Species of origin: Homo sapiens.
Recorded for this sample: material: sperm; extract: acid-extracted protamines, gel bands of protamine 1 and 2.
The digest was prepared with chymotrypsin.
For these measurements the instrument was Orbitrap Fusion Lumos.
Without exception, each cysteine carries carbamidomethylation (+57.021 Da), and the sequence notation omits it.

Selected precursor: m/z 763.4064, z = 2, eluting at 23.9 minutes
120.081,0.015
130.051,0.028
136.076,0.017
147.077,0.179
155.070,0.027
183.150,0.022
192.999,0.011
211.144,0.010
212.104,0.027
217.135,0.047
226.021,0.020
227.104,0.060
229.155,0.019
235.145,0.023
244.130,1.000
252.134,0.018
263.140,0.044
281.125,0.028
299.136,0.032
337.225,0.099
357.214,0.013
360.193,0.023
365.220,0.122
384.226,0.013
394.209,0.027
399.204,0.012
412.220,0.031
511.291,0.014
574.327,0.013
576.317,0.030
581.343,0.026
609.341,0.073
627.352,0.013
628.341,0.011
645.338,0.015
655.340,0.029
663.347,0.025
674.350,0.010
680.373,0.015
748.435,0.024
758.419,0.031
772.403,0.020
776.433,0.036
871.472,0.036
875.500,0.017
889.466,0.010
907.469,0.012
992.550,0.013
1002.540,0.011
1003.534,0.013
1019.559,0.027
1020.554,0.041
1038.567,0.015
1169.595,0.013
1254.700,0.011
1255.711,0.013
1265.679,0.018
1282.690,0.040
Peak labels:
- y1 +Q, 147.077
- y2 +P, 244.130
- y3 +L, 357.214
- y6 +PNS, 655.340
- y10, 1019.559
- b2 +VY, 263.140
- b3 +P, 360.193
- b8, 871.472
- b11 +PNS, 1169.595
- b12 +L, 1282.690
- y1-NH3, 130.051
- y2-NH3, 227.104
- a2, 235.145
- a12, 1254.700
- int. PI-CO, 183.150
- int. PI, 211.144
- int. PN, 212.104
- int. PGP, 252.134
- int. PNS-H2O, 281.125
- int. PNS, 299.136
- int. PGPI, 365.220
- int. PFPG, 399.204
- int. IPNS, 412.220
- int. PGPIPN, 576.317
- int. PFPGPI, 609.341
- imm. F, 120.081
- imm. Y, 136.076
- a12 13C, 1255.711
Match: VYPFPGPIPNSLPQ, probability 99%
Modifications: none
Elemental formula: C74H108N16O19
Monoisotopic mass: 1524.7977 Da
Mass error: +0.4 ppm
Intensity explained: 75%
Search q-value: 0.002
Protein: Beta-casein (CSN2, P02666)
Protein's organism: Bos taurus
Precursor neutral mass: 1524.798 Da
Order taken from the database: V1-Y2, P5-I8, P9-S11